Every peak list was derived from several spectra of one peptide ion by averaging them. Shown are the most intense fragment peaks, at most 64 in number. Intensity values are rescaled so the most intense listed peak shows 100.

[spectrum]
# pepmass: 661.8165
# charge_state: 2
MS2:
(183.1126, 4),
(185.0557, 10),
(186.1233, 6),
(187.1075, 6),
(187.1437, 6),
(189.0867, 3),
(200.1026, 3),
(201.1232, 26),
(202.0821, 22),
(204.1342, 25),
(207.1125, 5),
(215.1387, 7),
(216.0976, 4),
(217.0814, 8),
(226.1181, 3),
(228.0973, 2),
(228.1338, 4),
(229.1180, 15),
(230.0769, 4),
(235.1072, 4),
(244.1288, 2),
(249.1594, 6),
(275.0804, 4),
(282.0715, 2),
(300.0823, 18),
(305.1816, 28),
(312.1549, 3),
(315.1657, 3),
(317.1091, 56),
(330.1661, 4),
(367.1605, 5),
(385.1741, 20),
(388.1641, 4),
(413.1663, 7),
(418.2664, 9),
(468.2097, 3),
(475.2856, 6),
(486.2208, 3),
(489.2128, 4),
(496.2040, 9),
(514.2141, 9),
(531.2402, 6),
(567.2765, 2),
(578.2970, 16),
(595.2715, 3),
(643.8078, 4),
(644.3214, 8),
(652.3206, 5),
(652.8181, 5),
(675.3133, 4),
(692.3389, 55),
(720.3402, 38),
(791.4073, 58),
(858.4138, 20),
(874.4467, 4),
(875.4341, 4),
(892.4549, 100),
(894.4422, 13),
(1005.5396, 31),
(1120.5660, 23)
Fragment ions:
ion	m/z
y8+	892.4549
y7+	791.4073
y6+	692.3389
y9+	1005.5396
y3+	305.1816
int. TV	201.1232
y2+	204.1342
y10+	1120.5660
b3-H2O+	300.0823
y5+	578.2970
int. DL	229.1180
b2-H2O+	185.0557
y4+	418.2664
b5-H2O+	514.2141
b4-H2O+	413.1663
int. LT	215.1387
y2-NH3+	187.1075
int. LT-CO	187.1437
y2-H2O+	186.1233
y8-H2O+	874.4467
int. NC[+57.0215]	275.0804
y6-NH3+	675.3133
int. TV-H2O	183.1126
int. NC[+57.0215]LT	489.2128
int. NC[+57.0215]L	388.1641
y8-NH3+	875.4341
int. DLT	330.1661
int. DLT-H2O	312.1549
int. TVN	315.1657
Top candidate: SN[+0.9840]DLTVNC[+57.0215]LTGK (99%)
Elemental formula: C53H91N15O22S | Share of listed intensity explained: 64% | Species: Escherichia coli | Stretches of unproven order: S1-N2, G11-K12

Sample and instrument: Sample: Escherichia coli. The method of fragmentation was HCD.